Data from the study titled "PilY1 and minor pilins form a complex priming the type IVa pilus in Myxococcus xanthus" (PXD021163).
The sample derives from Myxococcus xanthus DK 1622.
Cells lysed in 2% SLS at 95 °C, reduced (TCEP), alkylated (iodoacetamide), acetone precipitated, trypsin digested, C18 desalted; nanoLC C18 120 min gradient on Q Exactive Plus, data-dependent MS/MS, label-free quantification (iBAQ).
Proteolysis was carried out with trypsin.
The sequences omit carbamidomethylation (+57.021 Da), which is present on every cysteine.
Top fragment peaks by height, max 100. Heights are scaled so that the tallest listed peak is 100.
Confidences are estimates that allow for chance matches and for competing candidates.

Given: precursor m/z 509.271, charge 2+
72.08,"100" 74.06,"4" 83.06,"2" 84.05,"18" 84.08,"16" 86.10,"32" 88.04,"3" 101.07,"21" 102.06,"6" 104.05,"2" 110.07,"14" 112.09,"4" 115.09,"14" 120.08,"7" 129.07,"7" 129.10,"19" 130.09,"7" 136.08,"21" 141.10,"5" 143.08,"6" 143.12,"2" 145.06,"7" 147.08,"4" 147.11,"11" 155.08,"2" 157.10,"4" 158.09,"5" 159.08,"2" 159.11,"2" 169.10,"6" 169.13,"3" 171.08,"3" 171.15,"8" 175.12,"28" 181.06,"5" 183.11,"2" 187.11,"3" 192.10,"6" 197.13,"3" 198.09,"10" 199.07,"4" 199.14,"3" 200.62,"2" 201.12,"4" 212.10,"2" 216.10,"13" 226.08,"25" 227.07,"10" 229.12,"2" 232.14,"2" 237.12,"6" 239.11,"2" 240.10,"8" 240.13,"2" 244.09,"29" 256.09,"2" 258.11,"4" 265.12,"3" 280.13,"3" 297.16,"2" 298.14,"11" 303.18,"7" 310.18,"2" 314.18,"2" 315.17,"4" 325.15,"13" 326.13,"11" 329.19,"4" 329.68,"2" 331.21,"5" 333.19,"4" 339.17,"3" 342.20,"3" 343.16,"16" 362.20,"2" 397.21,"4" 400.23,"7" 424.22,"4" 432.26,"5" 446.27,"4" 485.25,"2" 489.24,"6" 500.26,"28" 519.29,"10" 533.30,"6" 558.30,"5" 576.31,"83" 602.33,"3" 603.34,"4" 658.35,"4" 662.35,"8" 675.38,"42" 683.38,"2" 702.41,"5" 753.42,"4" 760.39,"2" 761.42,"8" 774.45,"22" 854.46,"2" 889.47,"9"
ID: QDVVGSTGVR
Confidence: 99%
PTMs: none; Chemical formula: C41H72N14O16; Calculated mass: 1016.5251 Da; Share of listed intensity explained: 62%; Backbone bonds with an ion: 8 of 9; Protein: Heat shock protein, Hsp70 family (MXAN_0858, Q1DE04); Neutral mass: 1016.527 Da
Marked peaks: {"y1": 175.12, "y3": 331.21, "y4": 432.26, "y5": 519.29, "y6": 576.31, "y7": 675.38, "y8": 774.45, "y9": 889.47, "b2": 244.09, "b3": 343.16, "y1-NH3": 158.09, "y3-NH3": 314.18, "y6-H2O": 558.30, "y7-NH3": 658.35, "y7-H2O(2+)": 329.19, "y7-NH3(2+)": 329.68, "b2-H2O": 226.08, "b2-NH3": 227.07, "b3-H2O": 325.15, "b3-NH3": 326.13, "b4-H2O": 424.22, "a1": 101.07, "a2": 216.10, "a3": 315.17, "precursor-H2O(2+)": 500.26, "internal VG-CO": 129.10, "internal GS": 145.06, "internal VG": 157.10, "internal TG": 159.08, "internal VV-CO": 171.15, "internal VV": 199.14, "V immonium": 72.08, "T immonium": 74.06, "Q-NH3 immonium": 84.05, "D immonium": 88.04, "R-NH3 immonium": 112.09}